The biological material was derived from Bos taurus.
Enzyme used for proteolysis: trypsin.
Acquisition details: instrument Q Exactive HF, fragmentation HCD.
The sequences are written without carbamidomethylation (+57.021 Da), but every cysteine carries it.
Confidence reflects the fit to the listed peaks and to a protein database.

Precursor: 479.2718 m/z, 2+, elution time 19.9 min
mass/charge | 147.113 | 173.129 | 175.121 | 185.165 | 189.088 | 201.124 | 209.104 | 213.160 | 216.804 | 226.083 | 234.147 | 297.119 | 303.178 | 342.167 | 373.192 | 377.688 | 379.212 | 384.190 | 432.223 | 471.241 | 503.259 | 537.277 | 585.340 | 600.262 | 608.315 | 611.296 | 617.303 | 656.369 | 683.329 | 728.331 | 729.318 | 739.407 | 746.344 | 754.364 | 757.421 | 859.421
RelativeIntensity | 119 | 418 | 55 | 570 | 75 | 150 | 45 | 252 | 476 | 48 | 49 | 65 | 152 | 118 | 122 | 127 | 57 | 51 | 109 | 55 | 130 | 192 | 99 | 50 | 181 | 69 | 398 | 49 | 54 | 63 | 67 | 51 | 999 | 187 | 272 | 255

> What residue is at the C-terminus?
Lysine, symbol K.

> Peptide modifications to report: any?
No, nothing to report.

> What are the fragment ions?
a(2)	173.129
y(7)	757.421
b(6)-H2O^2+	303.178
b(2)	201.124
y(1)	147.113
y(5)	585.340
y(7)^2+	379.212
y(7)-H2O	739.407
y(2)	234.147
y(6)	656.369

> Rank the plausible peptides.
TVTAHLTSK - 99%
Likely also present: VLENAEGAR (2+, m/z 479.75): y(1) 175.121, b(2) 213.160, y(4) 432.223, y(5) 503.259, y(6) 617.303, y(7) 746.344